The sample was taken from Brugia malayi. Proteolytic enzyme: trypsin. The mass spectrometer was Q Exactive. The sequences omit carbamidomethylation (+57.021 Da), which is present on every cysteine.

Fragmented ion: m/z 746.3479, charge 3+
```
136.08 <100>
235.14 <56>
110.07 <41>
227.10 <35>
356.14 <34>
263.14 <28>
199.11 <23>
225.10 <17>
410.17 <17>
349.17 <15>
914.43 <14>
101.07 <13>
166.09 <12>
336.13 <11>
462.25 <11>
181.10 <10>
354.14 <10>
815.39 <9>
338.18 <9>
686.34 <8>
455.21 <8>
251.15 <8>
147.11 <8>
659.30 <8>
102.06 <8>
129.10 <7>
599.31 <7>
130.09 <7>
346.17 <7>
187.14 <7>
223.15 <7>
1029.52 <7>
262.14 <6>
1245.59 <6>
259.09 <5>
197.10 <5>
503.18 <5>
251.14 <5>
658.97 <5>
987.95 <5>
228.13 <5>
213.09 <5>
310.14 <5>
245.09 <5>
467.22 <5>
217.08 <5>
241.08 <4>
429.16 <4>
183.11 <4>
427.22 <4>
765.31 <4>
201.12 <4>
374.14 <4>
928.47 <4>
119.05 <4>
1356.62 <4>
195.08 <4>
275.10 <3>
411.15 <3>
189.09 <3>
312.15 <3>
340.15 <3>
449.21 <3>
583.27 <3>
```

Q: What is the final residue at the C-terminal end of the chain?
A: That is lysine (K).

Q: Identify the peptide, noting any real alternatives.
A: YVM[Oxidation]PEEVQTDTIESHLSDK
Conf.: confident

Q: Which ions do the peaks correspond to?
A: 147.11 [y1] | 262.14 [y2] | 349.17 [y3] | 462.25 [y4] | 599.31 [y5] | 686.34 [y6] | 815.39 [y7] | 928.47 [y8] | 1029.52 [y9] | 1245.59 [y11] | 914.43 [y16++] | 987.95 [y17++] | 658.97 [y17+++] | 263.14 [b2] | 410.17 [b3] | 765.31 [b6] | 129.10 [y1-H2O] | 130.09 [y1-NH3] | 166.09 [y3-H2O++] | 1356.62 [y12-NH3] | 346.17 [b3-CH4SO] | 235.14 [a2] | 183.11 [int(LS-H2O)] | 189.09 [int(TD-CO)] | 197.10 [int(SH-CO)] | 199.11 [int(PE-CO)] | 201.12 [int(LS)] | 217.08 [int(TD)] | 223.15 [int(HL-CO)] | 225.10 [int(SH)] | 227.10 [int(PE)] | 228.13 [int(VQ)] | 241.08 [int(EE-H2O)] | 245.09 [int(M[Oxidation]P)] | 251.15 [int(HL)] | 259.09 [int(EE)] | 336.13 [int(ESH-H2O)] | 338.18 [int(SHL)] | 354.14 [int(ESH)] | 356.14 [int(PEE)] | 374.14 [int(M[Oxidation]PE)] | 455.21 [int(PEEV)] | 467.22 [int(IESH)] | 503.18 [int(M[Oxidation]PEE)] | 583.27 [int(PEEVQ)] | 101.07 [Imm-Q] | 102.06 [Imm-E] | 110.07 [Imm-H] | 136.08 [Imm-Y] | 659.30 [y17+++ 13C]